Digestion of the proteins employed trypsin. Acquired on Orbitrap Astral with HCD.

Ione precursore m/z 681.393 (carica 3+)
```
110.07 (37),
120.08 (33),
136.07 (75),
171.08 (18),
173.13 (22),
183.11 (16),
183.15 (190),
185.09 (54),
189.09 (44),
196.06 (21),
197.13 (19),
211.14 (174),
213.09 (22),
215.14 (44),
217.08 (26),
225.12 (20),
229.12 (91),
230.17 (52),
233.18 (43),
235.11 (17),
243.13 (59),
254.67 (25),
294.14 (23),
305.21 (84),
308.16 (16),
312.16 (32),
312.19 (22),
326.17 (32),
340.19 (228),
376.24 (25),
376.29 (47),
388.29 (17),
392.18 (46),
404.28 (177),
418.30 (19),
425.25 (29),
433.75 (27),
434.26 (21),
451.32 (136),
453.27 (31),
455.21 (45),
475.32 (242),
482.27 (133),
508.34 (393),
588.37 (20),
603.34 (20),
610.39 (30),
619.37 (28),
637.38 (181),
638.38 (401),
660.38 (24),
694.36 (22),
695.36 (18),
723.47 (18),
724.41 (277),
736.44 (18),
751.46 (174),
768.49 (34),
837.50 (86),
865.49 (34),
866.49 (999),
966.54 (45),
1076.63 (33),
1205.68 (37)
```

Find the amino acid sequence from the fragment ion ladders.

Converting the precursor at m/z 681.393 (3+) to neutral mass gives 2041.157 Da.

y-ion series, C-terminus onward, starting at 19.018 (water plus a proton):
y1 451.32: +432.30 = K(+304.21)
y2 508.34: +57.02 = G
y3 637.38: +129.04 = E
y4 724.41: +87.03 = S
y5 837.50: +113.09 = L/I
y6 966.54: +129.04 = E
Difference between MH+ and the last y ion: 1075.62 = a gap that this step does not resolve

Reading from the N-terminal end, the b series starts at a proton (1.007):
b1 404.28: +403.27 = V with the terminal +304.21
b2 475.32: +71.04 = A
b3 638.38: +163.06 = Y
b4 751.46: +113.08 = L/I
b5 866.49: +115.03 = D
b7 1076.63: +210.14 = a gap consistent with L/I + P
b8 1205.68: +129.05 = E

Putting the steps together: (+304.21)-VAYLD<210.14>ELSEGK(+304.21). This is not a full sequence. Mass does not tell L from I, so L stands for either.

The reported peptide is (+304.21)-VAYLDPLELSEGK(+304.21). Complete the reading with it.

210.14: PL, 210.137 by calculation
Calculated mass 2041.159 Da; observed 2041.157 Da.

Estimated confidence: confident, 99%
Labelled peaks:
136.07,Imm-Y
183.15,internal PL-CO
185.09,internal DP-CO
189.09,internal SE-CO
211.14,internal PL
213.09,internal DP
215.14,internal LE-CO
217.08,internal SE
225.12,internal LE-H2O
229.12,internal LD
235.11,internal AY
243.13,internal LE
254.67,y(2)++
305.21,cleaved tag
326.17,internal LDP
340.19,internal PLE
376.29,a(1)+
392.18,internal YLD
404.28,b(1)+
451.32,y(1)+
453.27,internal PLEL
455.21,internal DPLE
475.32,b(2)+
508.34,y(2)+
610.39,a(3)+
619.37,y(3)-H2O+
637.38,y(3)+
638.38,b(3)+
723.47,a(4)+
724.41,y(4)+
751.46,b(4)+
837.50,y(5)+
866.49,b(5)+
966.54,y(6)+
1076.63,b(7)+
1205.68,b(8)+